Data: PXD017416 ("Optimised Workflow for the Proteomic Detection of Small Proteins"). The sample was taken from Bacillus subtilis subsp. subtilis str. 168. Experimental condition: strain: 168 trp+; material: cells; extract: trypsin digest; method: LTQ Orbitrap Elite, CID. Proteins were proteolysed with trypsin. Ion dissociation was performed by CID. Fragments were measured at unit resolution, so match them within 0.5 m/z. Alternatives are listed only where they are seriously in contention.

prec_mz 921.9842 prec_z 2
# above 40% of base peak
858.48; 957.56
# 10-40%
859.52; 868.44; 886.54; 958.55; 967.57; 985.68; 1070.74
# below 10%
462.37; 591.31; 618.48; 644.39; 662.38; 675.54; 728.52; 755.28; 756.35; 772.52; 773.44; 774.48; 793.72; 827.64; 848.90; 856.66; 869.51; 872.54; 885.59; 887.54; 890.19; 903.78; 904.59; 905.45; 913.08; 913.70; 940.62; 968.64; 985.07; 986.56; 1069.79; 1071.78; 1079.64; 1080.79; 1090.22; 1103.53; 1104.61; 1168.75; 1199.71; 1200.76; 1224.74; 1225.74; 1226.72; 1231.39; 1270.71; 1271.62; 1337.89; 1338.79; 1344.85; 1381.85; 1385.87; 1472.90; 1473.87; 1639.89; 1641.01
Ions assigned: 462.37 (y4); 591.31 (y5 +E); 662.38 (y6 +A); 858.48 (y8 +PV); 957.56 (y9 +V); 1070.74 (y10 +L); 1199.71 (y11 +E); 1270.71 (y12 +A); 1385.87 (y13 +D); 1472.90 (y14 +S); 773.44 (b8); 886.54 (b9 +L); 985.68 (b10 +V); 1381.85 (b14); 940.62 (y9-NH3); 868.44 (b9-H2O); 967.57 (b10-H2O); 1224.74 (a13); 913.08 (precursor-H2O^2+); 774.48 (b8 isotope); 859.52 (y8 isotope); 869.51 (b9-H2O isotope); 887.54 (b9 isotope); 958.55 (y9 isotope); 968.64 (b10-H2O isotope); 986.56 (b10 isotope); 1071.78 (y10 isotope); 1200.76 (y11 isotope); 1271.62 (y12 isotope); 1473.87 (y14 isotope)
Proposed peptide: SAVISDAELVPVAESVEK
Confidence: very high, 99%
Mods: none | Chemical formula: C80H135N19O30 | Precursor error: -4.5 ppm | Backbone bonds with an ion: 10 of 17 | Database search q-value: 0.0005 | Protein match: Uncharacterized peptidase YqhT (yqhT, P54518) | Position in protein: 106-123 | Taxon: Bacillus subtilis | Neutral mass: 1841.954 Da | Termini: one end was not made by the enzyme